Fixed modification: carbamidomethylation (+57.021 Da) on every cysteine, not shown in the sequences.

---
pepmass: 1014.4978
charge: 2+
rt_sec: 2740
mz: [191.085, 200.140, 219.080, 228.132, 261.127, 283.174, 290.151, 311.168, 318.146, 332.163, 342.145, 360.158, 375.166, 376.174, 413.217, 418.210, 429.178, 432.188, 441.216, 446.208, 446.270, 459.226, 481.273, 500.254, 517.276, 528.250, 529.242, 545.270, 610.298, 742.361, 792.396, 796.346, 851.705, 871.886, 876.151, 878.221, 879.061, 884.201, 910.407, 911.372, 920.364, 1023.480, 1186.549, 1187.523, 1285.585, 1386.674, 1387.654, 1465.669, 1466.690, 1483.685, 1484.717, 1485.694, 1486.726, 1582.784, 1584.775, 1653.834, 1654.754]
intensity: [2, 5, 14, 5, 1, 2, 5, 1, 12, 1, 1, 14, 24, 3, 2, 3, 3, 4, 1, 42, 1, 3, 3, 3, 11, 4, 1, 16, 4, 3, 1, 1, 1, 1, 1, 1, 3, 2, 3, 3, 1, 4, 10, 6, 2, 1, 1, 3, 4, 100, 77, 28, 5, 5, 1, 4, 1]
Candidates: {"NIM[Oxidation]AVPTVYLNGESFGSGR": 0.99}
PTMs: oxidation on M3
Molecular formula: C88H138N24O29S
Error: +1.4 ppm
Bonds covered: 10 of 18
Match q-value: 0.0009
Protein's organism: Bacillus subtilis
Precursor neutral mass: 2026.981 Da
Order taken from the database: N1-I2, T7-V8, G12-E13, S14-R19
Fragment assignments:
610.298 y6
796.346 y8 +GE
910.407 y9 +N
1023.480 y10 +L
1186.549 y11 +Y
1386.674 y13 +TV
742.361 y14²⁺ +P
1582.784 y15 +V
1653.834 y16 +A
228.132 b2 +NI
375.166 b3 +M[Oxidation]
446.208 b4 +A
545.270 b5 +V
1466.690 y14-NH3
311.168 b3-CH4SO
429.178 b4-NH3
481.273 b5-CH4SO
528.250 b5-NH3
200.140 a2
418.210 a4
517.276 a5
318.146 internal M[Oxidation]AV
332.163 internal IM[Oxidation]A

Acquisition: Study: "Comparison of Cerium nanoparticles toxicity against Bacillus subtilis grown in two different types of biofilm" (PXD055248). Source organism: Bacillus subtilis. Cell pellets lysed in urea/CTAB buffer, proteins embedded in photopolymerised polyacrylamide plugs, reduced, alkylated, in-gel trypsin digestion; nanoLC C18 (nanoACQUITY) coupled to Q Exactive Plus, positive mode, top-10 data-dependent HCD. Sample conditions: strain: NCIB3610. The protein sample was treated with trypsin for digestion.